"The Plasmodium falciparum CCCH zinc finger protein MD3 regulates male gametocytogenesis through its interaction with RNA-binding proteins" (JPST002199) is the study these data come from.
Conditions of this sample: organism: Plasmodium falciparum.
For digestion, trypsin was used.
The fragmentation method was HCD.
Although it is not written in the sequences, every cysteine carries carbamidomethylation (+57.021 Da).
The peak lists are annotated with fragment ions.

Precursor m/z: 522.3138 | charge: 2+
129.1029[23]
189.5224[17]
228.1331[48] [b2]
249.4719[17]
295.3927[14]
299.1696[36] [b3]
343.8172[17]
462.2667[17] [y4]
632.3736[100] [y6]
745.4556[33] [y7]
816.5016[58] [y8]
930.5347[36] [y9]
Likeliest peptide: INALGLLSSR
Posterior probability: 0.99
Molecular formula: C45H82N14O14
Calculated monoisotopic mass: 1042.6135 Da
Bonds covered: 5 of 9